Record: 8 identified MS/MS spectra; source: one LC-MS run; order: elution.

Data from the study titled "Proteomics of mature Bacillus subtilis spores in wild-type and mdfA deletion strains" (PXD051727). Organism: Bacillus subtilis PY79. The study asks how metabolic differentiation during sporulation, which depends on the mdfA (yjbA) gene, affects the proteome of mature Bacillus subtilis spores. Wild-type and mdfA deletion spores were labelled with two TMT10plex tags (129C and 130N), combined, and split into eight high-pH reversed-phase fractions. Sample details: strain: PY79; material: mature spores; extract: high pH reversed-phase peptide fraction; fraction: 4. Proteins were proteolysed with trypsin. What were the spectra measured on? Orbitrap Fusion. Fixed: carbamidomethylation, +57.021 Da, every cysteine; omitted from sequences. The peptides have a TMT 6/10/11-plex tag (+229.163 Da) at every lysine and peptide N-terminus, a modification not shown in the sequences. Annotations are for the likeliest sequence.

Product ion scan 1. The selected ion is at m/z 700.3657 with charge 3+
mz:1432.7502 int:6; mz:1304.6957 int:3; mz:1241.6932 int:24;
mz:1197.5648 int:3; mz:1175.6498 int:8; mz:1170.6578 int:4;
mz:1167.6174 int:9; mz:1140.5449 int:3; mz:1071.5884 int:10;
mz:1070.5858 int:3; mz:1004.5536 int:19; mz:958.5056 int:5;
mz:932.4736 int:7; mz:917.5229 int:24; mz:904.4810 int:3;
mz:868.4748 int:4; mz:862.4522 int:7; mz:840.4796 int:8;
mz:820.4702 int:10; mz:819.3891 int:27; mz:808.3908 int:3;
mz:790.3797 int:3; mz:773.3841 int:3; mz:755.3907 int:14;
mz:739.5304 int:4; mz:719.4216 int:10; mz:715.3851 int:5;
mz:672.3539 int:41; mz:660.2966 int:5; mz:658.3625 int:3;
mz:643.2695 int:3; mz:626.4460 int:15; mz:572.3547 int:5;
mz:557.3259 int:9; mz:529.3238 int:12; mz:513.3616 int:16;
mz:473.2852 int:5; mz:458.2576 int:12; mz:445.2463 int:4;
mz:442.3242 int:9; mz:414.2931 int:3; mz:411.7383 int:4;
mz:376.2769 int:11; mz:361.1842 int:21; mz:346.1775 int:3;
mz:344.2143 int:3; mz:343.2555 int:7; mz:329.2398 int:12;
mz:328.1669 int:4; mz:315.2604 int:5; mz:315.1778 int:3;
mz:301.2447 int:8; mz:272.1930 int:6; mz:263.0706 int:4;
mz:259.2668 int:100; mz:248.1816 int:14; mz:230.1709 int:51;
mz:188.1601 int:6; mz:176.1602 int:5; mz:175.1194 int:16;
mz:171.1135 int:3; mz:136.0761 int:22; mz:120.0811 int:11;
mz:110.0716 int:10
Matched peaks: imm. F = 120.0811, imm. Y = 136.0761, y1 = 175.1194, intact tag = 230.1709, int(PTF-H2O) = 328.1669, b1 = 344.2143, int(PTF) = 346.1775, int(PTFV) = 445.2463, b2 = 458.2576, y4 = 473.2852, b3 = 557.3259, y5 = 572.3547, b4 = 672.3539, y6 = 719.4216, b5-CH4SO = 755.3907, b5 = 819.3891, y7 = 820.4702, b6-CH4SO = 868.4748, a6 = 904.4810, y8 = 917.5229, b6 = 932.4736, y9 = 1004.5536, y10 = 1167.6174
Peptide candidates:
1. NNVDM(ox)IYSPTFVVQAR | 0.99
Theoretical neutral mass: 2098.0720 Da

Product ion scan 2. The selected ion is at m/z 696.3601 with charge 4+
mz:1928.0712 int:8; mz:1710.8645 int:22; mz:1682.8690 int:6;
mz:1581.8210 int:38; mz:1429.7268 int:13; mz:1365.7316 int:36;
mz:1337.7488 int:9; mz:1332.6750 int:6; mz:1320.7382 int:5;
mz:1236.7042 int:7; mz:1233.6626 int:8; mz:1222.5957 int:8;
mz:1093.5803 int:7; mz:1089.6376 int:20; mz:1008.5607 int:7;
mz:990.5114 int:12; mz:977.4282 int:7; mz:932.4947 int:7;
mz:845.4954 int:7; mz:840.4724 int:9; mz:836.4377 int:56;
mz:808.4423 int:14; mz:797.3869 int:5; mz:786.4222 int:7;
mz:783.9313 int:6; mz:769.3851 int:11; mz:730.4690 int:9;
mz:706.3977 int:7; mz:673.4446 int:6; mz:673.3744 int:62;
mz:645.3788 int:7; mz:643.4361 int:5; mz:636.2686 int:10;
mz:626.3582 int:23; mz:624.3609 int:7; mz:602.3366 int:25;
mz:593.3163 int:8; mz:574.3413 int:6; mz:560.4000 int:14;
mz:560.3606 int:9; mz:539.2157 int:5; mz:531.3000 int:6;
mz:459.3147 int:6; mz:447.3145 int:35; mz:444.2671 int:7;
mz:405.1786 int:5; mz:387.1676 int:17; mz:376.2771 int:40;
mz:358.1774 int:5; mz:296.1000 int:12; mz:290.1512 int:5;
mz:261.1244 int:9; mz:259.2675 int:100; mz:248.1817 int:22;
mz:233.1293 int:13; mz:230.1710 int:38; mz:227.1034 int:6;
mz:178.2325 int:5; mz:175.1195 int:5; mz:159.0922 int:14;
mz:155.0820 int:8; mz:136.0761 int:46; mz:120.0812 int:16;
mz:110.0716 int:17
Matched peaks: imm. Y = 136.0761, intact tag = 230.1710, int(PPY) = 358.1774, y1 = 376.2771, int(PGYS) = 405.1786, b2 = 444.2671, y2 = 447.3145, b3 = 531.3000, int(PYYD) = 539.2157, y3 = 560.4000, a4 = 574.3413, b4 = 602.3366, int(PPYYD) = 636.2686, y4-CH4SO = 643.4361, a5 = 645.3788, b5 = 673.3744, y5-CH4SO = 730.4690, a6 = 808.4423, b6 = 836.4377, y6-CH4SO = 845.4954, b8 = 990.5114, y7-CH4SO = 1008.5607, b10-H2O = 1222.5957, y9 = 1332.6750, y10-CH4SO = 1365.7316, y10 = 1429.7268, a14 = 1682.8690, b14 = 1710.8645
Peptide candidates:
1. VDSAAYPGYSIPPYYDSM(ox)IAK | 0.99
Theoretical neutral mass: 2781.3977 Da

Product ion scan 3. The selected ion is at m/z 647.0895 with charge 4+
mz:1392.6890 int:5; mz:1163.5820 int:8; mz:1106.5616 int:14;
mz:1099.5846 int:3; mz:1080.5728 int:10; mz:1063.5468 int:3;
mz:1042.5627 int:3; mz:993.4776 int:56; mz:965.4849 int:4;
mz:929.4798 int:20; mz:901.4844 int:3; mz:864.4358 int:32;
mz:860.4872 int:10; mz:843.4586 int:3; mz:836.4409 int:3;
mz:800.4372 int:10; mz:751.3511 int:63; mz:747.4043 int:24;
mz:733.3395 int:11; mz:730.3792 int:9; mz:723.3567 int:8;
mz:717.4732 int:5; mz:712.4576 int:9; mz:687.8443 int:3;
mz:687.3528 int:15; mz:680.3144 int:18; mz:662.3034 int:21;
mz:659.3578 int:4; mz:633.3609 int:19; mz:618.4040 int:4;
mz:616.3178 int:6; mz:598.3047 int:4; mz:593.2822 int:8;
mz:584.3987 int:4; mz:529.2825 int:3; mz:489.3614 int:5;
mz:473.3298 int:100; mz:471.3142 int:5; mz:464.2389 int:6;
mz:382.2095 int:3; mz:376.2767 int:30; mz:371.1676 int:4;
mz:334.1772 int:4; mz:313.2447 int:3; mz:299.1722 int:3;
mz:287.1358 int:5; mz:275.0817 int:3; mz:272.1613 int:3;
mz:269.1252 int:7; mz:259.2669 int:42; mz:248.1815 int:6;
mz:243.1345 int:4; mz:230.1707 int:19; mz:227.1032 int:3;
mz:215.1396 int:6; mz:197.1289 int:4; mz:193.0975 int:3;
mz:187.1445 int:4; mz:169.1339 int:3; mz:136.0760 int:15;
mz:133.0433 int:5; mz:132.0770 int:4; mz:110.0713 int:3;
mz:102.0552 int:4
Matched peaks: imm. E = 102.0552, imm. C(cam) = 133.0433, imm. Y = 136.0760, int(TL-CO) = 187.1445, int(TL-H2O) = 197.1289, int(TL) = 215.1396, intact tag = 230.1707, int(IE) = 243.1345, int(GQT-H2O) = 269.1252, int(SAI) = 272.1613, int(NC) = 275.0817, int(GQT) = 287.1358, int(IGQ) = 299.1722, int(LGY) = 334.1772, y1 = 376.2767, b2 = 464.2389, y2 = 473.3298, b3-CH4SO = 529.2825, b3 = 593.2822, b4-CH4SO = 616.3178, y3 = 633.3609, b4-H2O = 662.3034, b4 = 680.3144, b5-CH4SO = 687.3528, a5 = 723.3567, y4-NH3 = 730.3792, b5-H2O = 733.3395, y4 = 747.4043, b5 = 751.3511, b6-CH4SO = 800.4372, a6 = 836.4409, y5-NH3 = 843.4586, y5 = 860.4872, b6 = 864.4358, b7-CH4SO = 929.4798, a7 = 965.4849, b7 = 993.4776, b8-CH4SO = 1042.5627, y7-NH3 = 1063.5468, y7 = 1080.5728, b9-CH4SO = 1099.5846, b8 = 1106.5616, b9 = 1163.5820, b11 = 1392.6890
Peptide candidates:
1. SM(ox)ESAIEIGQTLGYINCPK | 0.99
Theoretical neutral mass: 2584.3283 Da

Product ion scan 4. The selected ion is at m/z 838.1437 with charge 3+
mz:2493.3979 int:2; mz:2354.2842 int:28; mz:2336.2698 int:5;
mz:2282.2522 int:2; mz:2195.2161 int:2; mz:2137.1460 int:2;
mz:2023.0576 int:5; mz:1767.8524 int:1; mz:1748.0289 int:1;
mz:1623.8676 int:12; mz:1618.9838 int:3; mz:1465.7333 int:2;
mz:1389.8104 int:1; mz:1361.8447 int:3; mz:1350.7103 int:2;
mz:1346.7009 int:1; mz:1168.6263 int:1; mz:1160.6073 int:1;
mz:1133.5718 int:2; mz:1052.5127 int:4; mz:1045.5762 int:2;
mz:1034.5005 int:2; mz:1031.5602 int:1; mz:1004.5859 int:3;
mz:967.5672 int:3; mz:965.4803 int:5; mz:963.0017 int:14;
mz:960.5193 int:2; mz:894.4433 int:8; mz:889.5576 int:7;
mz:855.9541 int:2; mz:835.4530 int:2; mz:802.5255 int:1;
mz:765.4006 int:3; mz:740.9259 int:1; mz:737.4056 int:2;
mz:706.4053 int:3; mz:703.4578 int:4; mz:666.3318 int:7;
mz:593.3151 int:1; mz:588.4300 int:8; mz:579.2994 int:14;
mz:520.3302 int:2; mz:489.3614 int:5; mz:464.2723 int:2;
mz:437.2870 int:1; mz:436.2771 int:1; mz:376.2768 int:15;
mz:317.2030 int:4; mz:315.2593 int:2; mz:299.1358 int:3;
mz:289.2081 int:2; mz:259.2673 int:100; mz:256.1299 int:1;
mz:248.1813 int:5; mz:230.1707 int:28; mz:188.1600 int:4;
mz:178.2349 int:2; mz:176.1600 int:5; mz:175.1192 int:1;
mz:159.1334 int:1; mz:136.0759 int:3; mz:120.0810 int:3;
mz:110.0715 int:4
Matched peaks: imm. F = 120.0810, intact tag = 230.1707, a1 = 289.2081, b1 = 317.2030, y1 = 376.2768, a2 = 436.2771, b2 = 464.2723, y2 = 489.3614, b3 = 579.2994, y3 = 588.4300, b4 = 666.3318, y4 = 703.4578, a5 = 737.4056, b5 = 765.4006, y5 = 802.5255, b12²⁺ = 855.9541, y6 = 889.5576, b6 = 894.4433, b14²⁺ = 963.0017, b7 = 965.4803, y14²⁺ = 967.5672, y7 = 1004.5859, b8-H2O = 1034.5005, b8 = 1052.5127, b9-H2O = 1133.5718, y8 = 1361.8447, y11 = 1618.9838, b11 = 1623.8676, y12 = 1748.0289, b16 = 2137.1460
Peptide candidates:
1. SFDSVEASVKDSVDVIK | 0.99
Theoretical neutral mass: 2511.4041 Da

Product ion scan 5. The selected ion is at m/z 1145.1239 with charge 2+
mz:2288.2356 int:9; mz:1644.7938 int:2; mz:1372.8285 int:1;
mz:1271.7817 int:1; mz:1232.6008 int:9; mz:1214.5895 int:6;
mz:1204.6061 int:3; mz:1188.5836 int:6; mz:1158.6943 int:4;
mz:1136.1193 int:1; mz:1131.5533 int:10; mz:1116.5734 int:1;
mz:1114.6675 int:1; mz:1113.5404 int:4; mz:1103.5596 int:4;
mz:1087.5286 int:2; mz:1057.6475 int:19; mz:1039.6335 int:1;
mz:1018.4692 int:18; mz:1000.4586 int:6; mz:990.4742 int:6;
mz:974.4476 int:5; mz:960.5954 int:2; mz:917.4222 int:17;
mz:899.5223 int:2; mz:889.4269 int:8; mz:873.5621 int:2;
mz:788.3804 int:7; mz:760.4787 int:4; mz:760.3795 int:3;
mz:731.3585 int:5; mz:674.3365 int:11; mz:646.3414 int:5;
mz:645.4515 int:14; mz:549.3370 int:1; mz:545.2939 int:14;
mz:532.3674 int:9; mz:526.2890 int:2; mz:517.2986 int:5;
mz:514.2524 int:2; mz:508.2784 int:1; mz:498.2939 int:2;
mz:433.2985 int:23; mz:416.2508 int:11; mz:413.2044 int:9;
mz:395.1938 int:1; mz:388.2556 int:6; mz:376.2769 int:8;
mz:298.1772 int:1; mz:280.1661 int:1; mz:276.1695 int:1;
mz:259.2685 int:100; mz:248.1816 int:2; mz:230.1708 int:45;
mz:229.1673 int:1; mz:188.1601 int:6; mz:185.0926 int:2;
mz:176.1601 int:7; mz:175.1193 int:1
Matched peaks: int(PS) = 185.0926, intact tag = 230.1708, int(PSL-H2O) = 280.1661, int(PSL) = 298.1772, y1 = 376.2769, a1 = 388.2556, int(PSLD) = 413.2044, b1 = 416.2508, y2 = 433.2985, a2 = 517.2986, int(PSLDL) = 526.2890, y3 = 532.3674, b2 = 545.2939, y4 = 645.4515, a3 = 646.3414, b3 = 674.3365, b4 = 731.3585, a5 = 760.3795, y5 = 760.4787, b5 = 788.3804, y6 = 873.5621, a6 = 889.4269, b6 = 917.4222, y7 = 960.5954, a7 = 990.4742, b7-H2O = 1000.4586, b7 = 1018.4692, y8-H2O = 1039.6335, y8 = 1057.6475, a8 = 1103.5596, b8-H2O = 1113.5404, b8 = 1131.5533, precursor-H2O²⁺ = 1136.1193, y9 = 1158.6943, a9 = 1204.6061, b9-H2O = 1214.5895, b9 = 1232.6008, y10 = 1271.7817, y11 = 1372.8285, b13 = 1644.7938
Peptide candidates:
1. WEEGGETLTPSLDLVGK | 0.99
Theoretical neutral mass: 2288.2306 Da

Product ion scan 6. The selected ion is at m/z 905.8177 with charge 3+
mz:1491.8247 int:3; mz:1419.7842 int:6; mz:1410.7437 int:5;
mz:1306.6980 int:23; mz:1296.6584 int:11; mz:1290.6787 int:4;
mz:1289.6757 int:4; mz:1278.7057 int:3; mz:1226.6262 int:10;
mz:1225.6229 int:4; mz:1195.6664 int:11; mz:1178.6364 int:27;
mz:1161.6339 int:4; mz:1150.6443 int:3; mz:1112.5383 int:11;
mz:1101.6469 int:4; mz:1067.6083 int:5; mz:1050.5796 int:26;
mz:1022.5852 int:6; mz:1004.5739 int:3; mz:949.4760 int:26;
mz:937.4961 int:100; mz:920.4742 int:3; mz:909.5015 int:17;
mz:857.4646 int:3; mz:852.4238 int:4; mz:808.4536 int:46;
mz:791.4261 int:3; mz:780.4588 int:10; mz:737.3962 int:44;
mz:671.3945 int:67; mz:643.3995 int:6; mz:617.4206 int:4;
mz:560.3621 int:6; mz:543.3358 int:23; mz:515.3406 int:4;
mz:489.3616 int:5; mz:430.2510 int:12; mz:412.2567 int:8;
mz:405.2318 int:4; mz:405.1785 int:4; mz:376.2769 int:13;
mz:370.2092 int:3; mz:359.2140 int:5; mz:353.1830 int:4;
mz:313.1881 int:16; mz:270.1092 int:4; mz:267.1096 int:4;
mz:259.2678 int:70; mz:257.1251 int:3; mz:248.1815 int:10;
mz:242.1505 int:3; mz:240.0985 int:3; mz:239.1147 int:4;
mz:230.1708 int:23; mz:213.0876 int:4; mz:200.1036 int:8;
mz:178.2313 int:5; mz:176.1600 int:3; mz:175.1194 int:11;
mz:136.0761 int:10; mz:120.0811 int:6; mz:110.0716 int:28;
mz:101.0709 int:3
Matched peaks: imm. Q = 101.0709, imm. H = 110.0716, imm. Y = 136.0761, y1 = 175.1194, int(PD) = 213.0876, intact tag = 230.1708, int(HE-CO) = 239.1147, int(LQ) = 242.1505, int(QQ) = 257.1251, int(HE) = 267.1096, int(PDG) = 270.1092, int(ALQ) = 313.1881, b1 = 359.2140, int(IQQ) = 370.2092, b2 = 430.2510, a3 = 515.3406, b3 = 543.3358, a4 = 643.3995, b4 = 671.3945, y7 = 737.3962, a5 = 780.4588, b5-NH3 = 791.4261, b5 = 808.4536, y8 = 852.4238, a6 = 909.5015, b6-NH3 = 920.4742, b6 = 937.4961, y9 = 949.4760, a7 = 1022.5852, b7 = 1050.5796, y10 = 1112.5383, a8 = 1150.6443, b8 = 1178.6364, y11 = 1225.6229, a9 = 1278.7057, b9-NH3 = 1289.6757, b9-NH3 isotope = 1290.6787, y12 = 1296.6584, b9 = 1306.6980, b10 = 1419.7842
Peptide candidates:
1. EALQHEIQQLALYPDGYSAALR | 0.99
Theoretical neutral mass: 2714.4231 Da

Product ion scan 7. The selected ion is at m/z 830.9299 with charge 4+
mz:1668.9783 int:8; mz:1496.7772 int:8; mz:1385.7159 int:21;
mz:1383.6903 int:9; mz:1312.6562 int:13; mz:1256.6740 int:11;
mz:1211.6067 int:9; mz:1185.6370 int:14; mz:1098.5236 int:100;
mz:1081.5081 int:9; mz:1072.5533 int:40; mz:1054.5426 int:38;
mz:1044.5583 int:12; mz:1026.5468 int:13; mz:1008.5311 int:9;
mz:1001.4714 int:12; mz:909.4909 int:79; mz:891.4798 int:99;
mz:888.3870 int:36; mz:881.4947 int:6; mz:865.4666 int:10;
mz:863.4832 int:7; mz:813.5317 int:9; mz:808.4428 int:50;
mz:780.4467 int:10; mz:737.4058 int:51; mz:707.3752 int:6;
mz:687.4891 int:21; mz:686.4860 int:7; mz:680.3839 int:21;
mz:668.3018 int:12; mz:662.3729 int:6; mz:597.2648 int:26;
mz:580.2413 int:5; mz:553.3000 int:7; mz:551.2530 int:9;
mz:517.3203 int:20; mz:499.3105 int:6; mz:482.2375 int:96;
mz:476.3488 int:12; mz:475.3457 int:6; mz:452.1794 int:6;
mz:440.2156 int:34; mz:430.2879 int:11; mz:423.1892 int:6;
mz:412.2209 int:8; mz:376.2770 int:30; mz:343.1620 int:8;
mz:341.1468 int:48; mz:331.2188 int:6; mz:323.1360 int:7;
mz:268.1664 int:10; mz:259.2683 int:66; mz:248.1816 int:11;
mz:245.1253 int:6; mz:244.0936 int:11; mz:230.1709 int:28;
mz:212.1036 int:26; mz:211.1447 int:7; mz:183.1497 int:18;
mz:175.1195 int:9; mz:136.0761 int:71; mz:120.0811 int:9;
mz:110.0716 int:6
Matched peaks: imm. Y = 136.0761, y1 = 175.1195, int(LP-CO) = 183.1497, int(LP) = 211.1447, int(PN) = 212.1036, intact tag = 230.1709, int(NE) = 244.0936, y2-NH3 = 245.1253, int(PIG) = 268.1664, int(EPN-H2O) = 323.1360, b1 = 331.2188, int(EPN) = 341.1468, int(NEV) = 343.1620, b2 = 430.2879, int(PNEV) = 440.2156, y4 = 482.2375, b3-H2O = 499.3105, b3 = 517.3203, int(PNEVI) = 553.3000, y5-NH3 = 580.2413, y5 = 597.2648, b4-H2O = 662.3729, y6 = 668.3018, b4 = 680.3839, b5 = 737.4058, a6 = 780.4467, b6 = 808.4428, a7 = 881.4947, y8 = 888.3870, b7-H2O = 891.4798, b7 = 909.4909, y9 = 1001.4714, a8 = 1044.5583, b8-H2O = 1054.5426, b8 = 1072.5533, y10-NH3 = 1081.5081, y10 = 1098.5236, b9 = 1185.6370, y11 = 1211.6067, b10 = 1256.6740, y12 = 1312.6562, y13 = 1383.6903, b11 = 1385.7159, y14 = 1496.7772
Peptide candidates:
1. TVSYGATYIAEPNEVIATLPIGYADGYSR | 0.99
Theoretical neutral mass: 3319.6815 Da

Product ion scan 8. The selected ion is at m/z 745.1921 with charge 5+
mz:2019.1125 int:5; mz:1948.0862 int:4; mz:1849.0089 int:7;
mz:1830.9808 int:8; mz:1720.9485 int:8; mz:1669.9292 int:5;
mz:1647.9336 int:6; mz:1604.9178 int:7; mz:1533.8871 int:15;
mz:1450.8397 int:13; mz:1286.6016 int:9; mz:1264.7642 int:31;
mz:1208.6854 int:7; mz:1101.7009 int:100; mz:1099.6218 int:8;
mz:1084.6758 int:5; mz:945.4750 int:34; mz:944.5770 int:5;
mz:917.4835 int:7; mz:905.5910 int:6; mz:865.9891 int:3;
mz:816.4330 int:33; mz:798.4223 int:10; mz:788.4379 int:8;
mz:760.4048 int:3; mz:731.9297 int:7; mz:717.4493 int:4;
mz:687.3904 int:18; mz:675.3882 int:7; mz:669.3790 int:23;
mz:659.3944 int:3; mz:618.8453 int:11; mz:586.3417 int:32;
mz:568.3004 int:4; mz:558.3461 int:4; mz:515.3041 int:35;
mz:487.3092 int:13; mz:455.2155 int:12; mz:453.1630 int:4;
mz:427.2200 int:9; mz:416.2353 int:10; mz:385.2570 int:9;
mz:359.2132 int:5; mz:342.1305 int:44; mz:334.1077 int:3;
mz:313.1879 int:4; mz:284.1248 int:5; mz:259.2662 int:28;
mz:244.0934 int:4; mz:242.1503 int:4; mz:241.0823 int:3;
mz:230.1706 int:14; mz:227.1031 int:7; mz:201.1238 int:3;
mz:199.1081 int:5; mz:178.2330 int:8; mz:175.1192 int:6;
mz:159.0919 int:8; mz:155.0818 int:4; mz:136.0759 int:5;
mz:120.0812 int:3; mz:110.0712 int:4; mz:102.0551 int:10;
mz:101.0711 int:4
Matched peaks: imm. Q = 101.0711, imm. E = 102.0551, imm. Y = 136.0759, imm. W = 159.0919, y1 = 175.1192, int(EP-CO) = 199.1081, int(EP) = 227.1031, intact tag = 230.1706, int(IQ) = 242.1503, int(QD) = 244.0934, int(IQA) = 313.1879, int(DAM(ox)) = 334.1077, int(PED) = 342.1305, b1 = 359.2132, y3 = 385.2570, b2 = 416.2353, int(PEDI) = 455.2155, a3 = 487.3092, b3 = 515.3041, a4 = 558.3461, int(PEDII) = 568.3004, b4 = 586.3417, a5 = 659.3944, b5-H2O = 669.3790, b5 = 687.3904, int(PVYK) = 717.4493, a6 = 788.4379, b6-H2O = 798.4223, b6 = 816.4330, a7 = 917.4835, b7 = 945.4750, y7-NH3 = 1084.6758, y7 = 1101.7009, y8 = 1264.7642, b10 = 1286.6016, y9 = 1450.8397, y10-CH4SO = 1533.8871, y11-CH4SO = 1604.9178
Peptide candidates:
1. EGVATEEPEDIIQAVQDAM(ox)WYPVYKPIR | 0.99
Theoretical neutral mass: 3720.9115 Da